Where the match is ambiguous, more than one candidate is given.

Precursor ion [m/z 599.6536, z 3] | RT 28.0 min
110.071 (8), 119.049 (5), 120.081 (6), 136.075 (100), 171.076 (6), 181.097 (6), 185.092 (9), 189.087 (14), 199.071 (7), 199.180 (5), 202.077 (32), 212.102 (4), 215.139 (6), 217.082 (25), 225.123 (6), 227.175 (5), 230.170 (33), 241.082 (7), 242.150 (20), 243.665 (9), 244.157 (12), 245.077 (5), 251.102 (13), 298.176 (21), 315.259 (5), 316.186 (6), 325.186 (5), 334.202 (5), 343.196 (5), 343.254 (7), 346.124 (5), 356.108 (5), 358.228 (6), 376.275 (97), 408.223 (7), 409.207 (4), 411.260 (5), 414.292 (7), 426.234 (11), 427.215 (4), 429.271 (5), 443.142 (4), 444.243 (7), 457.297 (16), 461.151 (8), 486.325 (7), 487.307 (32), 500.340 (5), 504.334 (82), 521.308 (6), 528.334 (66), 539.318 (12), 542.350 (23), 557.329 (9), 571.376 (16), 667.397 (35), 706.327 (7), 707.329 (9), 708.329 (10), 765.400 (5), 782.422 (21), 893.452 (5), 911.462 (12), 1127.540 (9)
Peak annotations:
| m/z | ion |
|---|---|
| 376.275 | y1 |
| 504.334 | y2 |
| 667.397 | y3 |
| 334.202 | y3(2+) |
| 782.422 | y4 |
| 911.462 | y5 |
| 1127.540 | y7 |
| 242.150 | b2 |
| 343.196 | b3 |
| 444.243 | b4 |
| 557.329 | b5 |
| 486.325 | y2-18 |
| 487.307 | y2-17 |
| 244.157 | y2-17(2+) |
| 765.400 | y4-17 |
| 893.452 | y5-18 |
| 225.123 | b2-17 |
| 325.186 | b3-18 |
| 426.234 | b4-18 |
| 427.215 | b4-17 |
| 539.318 | b5-18 |
| 189.087 | SE-28 internal |
| 199.071 | SE-18 internal |
| 199.180 | LI-28 internal |
| 215.139 | TL internal |
| 217.082 | SE internal |
| 227.175 | LI internal |
| 245.077 | ED internal |
| 298.176 | TTL-18 internal |
| 316.186 | TTL internal |
| 346.124 | SEE internal |
| 429.271 | TTLI internal |
| 461.151 | SEED internal |
| 136.075 | imm. Y |
| 230.170 | whole tag |
Interpretation: LQTTLISEEDYQK[TMT6plex] [high]
Modifications: a TMT 6/10/11-plex tag on K13
Molecular formula: C76[13C]4H130N17[15N]O28
Intensity explained: 67%
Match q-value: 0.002
Precursor neutral mass: 1795.939 Da

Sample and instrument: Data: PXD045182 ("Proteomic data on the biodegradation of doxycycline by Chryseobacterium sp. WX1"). The biological source of the sample is Chryseobacterium sp. P567. Conditions of this sample: strain: WX1; material: cells; time: 24 h; medium: doxycycline degradation medium. Protease for the digest: trypsin. Setup: Orbitrap Exploris 480, HCD.